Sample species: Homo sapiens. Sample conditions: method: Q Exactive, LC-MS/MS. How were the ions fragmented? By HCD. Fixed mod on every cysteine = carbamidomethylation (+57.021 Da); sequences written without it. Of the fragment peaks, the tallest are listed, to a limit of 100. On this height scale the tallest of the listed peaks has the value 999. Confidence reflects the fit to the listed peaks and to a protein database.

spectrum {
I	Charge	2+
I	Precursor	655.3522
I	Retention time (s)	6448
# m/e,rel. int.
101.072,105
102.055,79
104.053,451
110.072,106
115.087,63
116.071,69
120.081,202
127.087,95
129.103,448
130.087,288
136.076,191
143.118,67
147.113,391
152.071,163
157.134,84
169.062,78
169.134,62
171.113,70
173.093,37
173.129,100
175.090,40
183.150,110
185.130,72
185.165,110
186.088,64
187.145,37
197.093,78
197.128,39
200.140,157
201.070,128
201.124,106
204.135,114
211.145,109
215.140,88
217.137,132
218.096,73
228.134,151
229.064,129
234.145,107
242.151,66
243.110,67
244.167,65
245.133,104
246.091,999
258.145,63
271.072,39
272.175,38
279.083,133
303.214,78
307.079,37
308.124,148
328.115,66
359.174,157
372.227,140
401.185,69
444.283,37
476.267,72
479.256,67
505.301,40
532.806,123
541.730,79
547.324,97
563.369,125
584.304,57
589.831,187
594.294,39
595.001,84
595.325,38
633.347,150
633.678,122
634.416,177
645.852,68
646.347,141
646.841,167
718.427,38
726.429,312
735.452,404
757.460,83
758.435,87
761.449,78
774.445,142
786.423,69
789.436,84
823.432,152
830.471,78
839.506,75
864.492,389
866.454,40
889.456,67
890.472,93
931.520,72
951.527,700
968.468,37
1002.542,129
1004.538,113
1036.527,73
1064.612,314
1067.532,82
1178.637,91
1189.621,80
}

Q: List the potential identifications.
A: MNLSETAFIRK
Assignment confidence: 0.99

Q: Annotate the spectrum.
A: E immonium 102.055, M immonium 104.053, F immonium 120.081, y1-18 129.103, y1-17 130.087, y1 147.113, internal TA 173.093, internal LS-28 173.129, internal NL-28 200.140, internal LS 201.124, a2 218.096, internal NL 228.134, b2-17 229.064, b2 246.091, y2 303.214, b3 359.174, y8^2 476.267, y9^2 532.806, y4 563.369, y10^2 589.831, precursor-18^2 646.347, precursor-17^2 646.841, y6-17 718.427, y6 735.452, y7 864.492, y8 951.527, y9 1064.612

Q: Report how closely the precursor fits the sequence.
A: Compared with the calculated m/z (655.3503), the error amounts to +2.9 ppm.